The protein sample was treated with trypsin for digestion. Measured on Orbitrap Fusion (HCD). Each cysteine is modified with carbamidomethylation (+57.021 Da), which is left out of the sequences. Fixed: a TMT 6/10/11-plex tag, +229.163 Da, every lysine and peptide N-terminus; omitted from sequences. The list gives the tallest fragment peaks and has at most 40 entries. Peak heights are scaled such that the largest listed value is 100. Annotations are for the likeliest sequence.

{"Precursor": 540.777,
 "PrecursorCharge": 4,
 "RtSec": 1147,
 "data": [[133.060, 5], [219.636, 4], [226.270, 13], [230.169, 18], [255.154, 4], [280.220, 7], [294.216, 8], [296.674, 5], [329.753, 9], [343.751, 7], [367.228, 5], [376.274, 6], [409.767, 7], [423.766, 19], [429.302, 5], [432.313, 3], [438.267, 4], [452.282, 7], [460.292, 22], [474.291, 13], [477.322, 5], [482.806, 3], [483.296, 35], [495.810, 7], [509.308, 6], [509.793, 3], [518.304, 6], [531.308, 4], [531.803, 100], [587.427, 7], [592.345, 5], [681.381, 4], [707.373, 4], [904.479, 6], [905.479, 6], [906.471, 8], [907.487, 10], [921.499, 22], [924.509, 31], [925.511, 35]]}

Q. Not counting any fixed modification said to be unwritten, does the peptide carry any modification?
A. None.

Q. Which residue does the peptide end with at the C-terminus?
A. Lysine, i.e. K.

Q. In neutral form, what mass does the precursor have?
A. Subtract 1.00728 from the m/z and multiply the result by 4: 2159.079 Da.

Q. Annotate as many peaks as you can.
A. y1 (376.274), y2 (477.322), y3 (592.345), y3++ (296.674), y4 (707.373), b1 (367.228), b2 (438.267), b2++ (219.636), b3 (509.308), b3++ (255.154), b5 (681.381), y2-NH3 (460.292), intact tag (230.169)

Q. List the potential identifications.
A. HAATAPPHSCPPDDTK (almost certain, 99%)

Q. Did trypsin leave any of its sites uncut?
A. No missed cleavages.

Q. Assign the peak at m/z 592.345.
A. The peak at m/z 592.345 is the ion y3, which here means the last 3 residues (DTK), charge 1+.